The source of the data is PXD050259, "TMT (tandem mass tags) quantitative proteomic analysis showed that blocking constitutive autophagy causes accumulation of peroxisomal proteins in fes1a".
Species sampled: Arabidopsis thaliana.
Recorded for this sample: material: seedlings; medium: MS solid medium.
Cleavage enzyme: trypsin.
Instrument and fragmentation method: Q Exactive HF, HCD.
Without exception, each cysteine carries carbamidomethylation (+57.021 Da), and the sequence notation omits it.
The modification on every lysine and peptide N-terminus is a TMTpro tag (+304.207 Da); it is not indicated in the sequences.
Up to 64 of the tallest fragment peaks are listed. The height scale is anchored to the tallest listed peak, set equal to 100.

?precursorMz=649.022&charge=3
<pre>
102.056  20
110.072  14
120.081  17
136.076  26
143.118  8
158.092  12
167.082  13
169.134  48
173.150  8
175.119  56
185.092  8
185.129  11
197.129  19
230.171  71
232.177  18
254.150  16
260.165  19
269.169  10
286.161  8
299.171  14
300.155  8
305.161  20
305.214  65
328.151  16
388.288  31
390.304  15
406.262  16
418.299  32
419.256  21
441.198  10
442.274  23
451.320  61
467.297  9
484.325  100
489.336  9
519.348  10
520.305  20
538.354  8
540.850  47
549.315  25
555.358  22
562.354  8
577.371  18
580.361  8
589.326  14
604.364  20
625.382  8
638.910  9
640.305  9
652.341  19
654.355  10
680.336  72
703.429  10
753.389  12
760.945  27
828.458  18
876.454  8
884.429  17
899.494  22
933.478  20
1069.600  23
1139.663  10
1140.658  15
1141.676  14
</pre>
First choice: NTCPVGIATQDPVLR
Posterior probability: 99%
Other candidates: -
Modifications: only the fixed ones
Elemental formula: C77[13C]7H142N22[15N]2O26S
Backbone bonds with an ion: 9 of 14
Residues whose order the peaks leave open: P4-V5, T9-D11, P12-L14
Annotation:
- y1, 175.119
- y4, 484.325
- y7, 828.458
- y8, 899.494
- y10, 1069.600
- b1, 419.256
- b2, 520.305
- b3, 680.336
- b5, 876.454
- b6, 933.478
- y1-NH3, 158.092
- y4-NH3, 467.297
- a3, 652.341
- internal PVG, 254.150
- intact tag, 305.214